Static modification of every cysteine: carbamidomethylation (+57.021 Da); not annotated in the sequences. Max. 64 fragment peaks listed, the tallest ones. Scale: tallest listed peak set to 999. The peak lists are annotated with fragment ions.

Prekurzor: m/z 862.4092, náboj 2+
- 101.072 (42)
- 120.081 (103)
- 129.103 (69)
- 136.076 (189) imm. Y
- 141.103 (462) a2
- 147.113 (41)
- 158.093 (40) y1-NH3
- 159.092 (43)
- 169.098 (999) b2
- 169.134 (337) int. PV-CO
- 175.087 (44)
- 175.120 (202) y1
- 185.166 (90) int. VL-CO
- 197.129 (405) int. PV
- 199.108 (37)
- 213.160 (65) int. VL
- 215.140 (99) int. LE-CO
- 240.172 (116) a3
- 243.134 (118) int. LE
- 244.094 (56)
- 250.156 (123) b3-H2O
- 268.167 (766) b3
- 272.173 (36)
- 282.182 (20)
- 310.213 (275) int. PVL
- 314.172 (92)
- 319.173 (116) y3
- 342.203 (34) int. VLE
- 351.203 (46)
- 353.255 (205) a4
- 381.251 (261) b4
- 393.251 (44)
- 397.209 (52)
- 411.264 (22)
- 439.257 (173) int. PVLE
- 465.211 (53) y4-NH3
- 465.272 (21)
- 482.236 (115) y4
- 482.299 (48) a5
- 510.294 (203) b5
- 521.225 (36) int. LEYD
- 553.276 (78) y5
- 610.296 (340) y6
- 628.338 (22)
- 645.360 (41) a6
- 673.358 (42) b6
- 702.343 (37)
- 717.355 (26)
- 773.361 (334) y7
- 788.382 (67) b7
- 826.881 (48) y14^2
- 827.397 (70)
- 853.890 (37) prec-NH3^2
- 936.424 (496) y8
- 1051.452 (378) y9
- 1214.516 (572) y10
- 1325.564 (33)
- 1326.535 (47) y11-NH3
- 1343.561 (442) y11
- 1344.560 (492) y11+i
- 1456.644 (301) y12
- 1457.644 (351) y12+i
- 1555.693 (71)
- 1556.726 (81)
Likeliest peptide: APVLEYDYYGAYGSR
Chance of being right: 99%
Formula: C80H110N18O25; Theoretical neutral mass: 1722.7890 Da; Precursor error: +8.6 ppm; Intensity explained: 90%; Bonds covered: 13 of 14; Protein match: Sarcosine dehydrogenase, mitochondrial (SARDH, Q9UL12); Residues whose order the peaks leave open: G13-S14

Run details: This one is from Homo sapiens. Conditions of this sample: method: Q Exactive, LC-MS/MS. Fragmentation was done with HCD.